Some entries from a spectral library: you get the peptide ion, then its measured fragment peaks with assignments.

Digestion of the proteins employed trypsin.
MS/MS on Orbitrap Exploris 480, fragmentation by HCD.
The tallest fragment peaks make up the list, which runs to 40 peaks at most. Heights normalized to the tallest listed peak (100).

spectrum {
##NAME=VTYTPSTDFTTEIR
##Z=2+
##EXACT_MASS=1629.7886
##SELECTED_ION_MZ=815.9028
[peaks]
1. 136.08:48 immonium Y
2. 142.13:6
3. 173.13:10 a2
4. 174.54:7
5. 175.12:16 y1
6. 183.11:12 b2-H2O
7. 201.12:24 b2
8. 226.53:55
9. 226.57:72
10. 237.12:15 internal TY-CO
11. 265.12:17 internal TY
12. 270.05:7
13. 281.05:7
14. 285.01:9
15. 288.20:10 y2
16. 299.06:16
17. 313.02:7
18. 346.17:22 b3-H2O
19. 355.07:21
20. 409.51:7
21. 583.79:19 y10²⁺
22. 619.34:8 y5
23. 631.27:6
24. 669.32:7
25. 766.40:13 y6
26. 881.44:11 y7
27. 1069.51:15 y9
28. 1166.56:100 y10
29. 1267.61:15 y11
30. 1268.63:11
31. 1430.66:12 y12
}
Confidence in the match: very strong

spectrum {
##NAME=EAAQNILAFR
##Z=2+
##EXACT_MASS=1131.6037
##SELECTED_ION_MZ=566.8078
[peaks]
1. 120.08:69 immonium F
2. 129.10:74
3. 130.09:25
4. 136.08:60
5. 143.12:21
6. 147.11:15
7. 155.08:15
8. 157.13:20
9. 158.09:16 y1-NH3
10. 171.11:17
11. 173.09:33 a2
12. 173.13:26
13. 175.12:82 y1
14. 185.13:17
15. 185.17:30
16. 187.15:49
17. 197.13:18
18. 199.18:16
19. 201.09:29 b2
20. 201.12:20
21. 215.14:33
22. 226.53:58
23. 226.57:100
24. 288.21:14
25. 310.22:17
26. 322.19:17 y2
27. 393.22:28 y3
28. 461.95:17
29. 464.50:15
30. 506.31:29 y4
31. 530.91:17
32. 555.64:14
33. 557.38:48
34. 733.43:58 y6
35. 804.42:23
36. 805.43:19
37. 861.50:24 y7
38. 913.45:25
39. 917.51:18
40. 932.52:38 y8
}
Confidence in the match: very strong